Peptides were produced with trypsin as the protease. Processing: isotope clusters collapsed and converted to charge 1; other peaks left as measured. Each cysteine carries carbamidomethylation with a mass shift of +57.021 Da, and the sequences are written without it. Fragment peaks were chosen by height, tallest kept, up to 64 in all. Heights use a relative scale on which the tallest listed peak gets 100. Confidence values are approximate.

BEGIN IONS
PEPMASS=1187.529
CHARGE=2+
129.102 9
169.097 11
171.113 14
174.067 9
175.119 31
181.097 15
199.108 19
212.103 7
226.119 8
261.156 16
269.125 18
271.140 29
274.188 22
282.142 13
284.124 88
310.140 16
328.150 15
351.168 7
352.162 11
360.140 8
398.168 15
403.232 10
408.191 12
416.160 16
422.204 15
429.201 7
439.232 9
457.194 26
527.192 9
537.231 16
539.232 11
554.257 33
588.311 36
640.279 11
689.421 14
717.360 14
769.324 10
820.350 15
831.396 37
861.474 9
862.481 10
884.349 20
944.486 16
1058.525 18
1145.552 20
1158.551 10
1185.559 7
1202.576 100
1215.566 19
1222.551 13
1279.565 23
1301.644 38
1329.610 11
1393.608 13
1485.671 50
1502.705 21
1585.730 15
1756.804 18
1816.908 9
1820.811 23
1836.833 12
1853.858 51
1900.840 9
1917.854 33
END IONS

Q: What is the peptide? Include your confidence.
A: {"VGNPADPTTQNGPQIDETMM(ox)NK": "85%"}

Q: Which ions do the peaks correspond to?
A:
261.16: y2
408.19: y3
539.23: y4
640.28: y5
769.32: y6
884.35: y7
1222.55: y10
1279.57: y11
1393.61: y12
1820.81: y16
271.14: b3
439.23: b5
554.26: b6
820.35: y7-CH4SO
1158.55: y10-CH4SO
1215.57: y11-CH4SO
1329.61: y12-CH4SO
351.17: b4-NH3
422.20: b5-NH3
537.23: b6-NH3
129.10: a2
269.13: internal-GNP
284.12: internal-PAD
398.17: internal-NPAD

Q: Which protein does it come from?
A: SFRICE_015281 (SFRICE_015281, A0A2H1VZJ0, Spodoptera frugiperda), residues 318 to 339.

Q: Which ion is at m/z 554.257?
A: Peak at m/z 554.257, assigned b6: the first 6 residues (VGNPAD), charge 1+.